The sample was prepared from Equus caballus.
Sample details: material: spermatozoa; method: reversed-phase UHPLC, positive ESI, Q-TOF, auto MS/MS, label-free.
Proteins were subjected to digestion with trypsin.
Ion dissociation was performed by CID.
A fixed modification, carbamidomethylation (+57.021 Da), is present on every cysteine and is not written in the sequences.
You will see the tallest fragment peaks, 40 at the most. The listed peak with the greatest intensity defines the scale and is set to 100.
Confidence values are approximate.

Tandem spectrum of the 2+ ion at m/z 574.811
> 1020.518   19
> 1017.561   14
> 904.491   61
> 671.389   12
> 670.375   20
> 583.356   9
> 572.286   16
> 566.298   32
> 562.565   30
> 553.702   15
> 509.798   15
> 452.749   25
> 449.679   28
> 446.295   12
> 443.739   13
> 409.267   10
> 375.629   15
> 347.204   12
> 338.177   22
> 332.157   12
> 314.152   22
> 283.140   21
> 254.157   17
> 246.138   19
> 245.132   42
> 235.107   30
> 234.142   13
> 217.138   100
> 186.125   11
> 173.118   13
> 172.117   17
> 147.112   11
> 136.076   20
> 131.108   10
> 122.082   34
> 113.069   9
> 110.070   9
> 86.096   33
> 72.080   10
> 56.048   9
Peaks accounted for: 72.080 is imm. V | 86.096 is imm. L/I | 110.070 is imm. H | 147.112 is y1 | 217.138 is a2 | 234.142 is y2 | 235.107 is internal SF | 245.132 is b2 | 314.152 is b3-H2O | 332.157 is b3 | 443.739 is y8-H2O^2 | 446.295 is y4 | 452.749 is y8^2 | 566.298 is precursor-NH3^2 | 583.356 is y5 | 670.375 is y6 | 904.491 is y8 | 1017.561 is y9
Candidates:
1) MISFSHLVSK: 0.99
Modified residues: none
Formula: C52H85N13O14S
Theoretical neutral mass: 1147.6060 Da
Intensity explained: 56%
Bonds covered: 8 of 9
Organism: Equus caballus
Order not fixed by the main ion series: L7-V8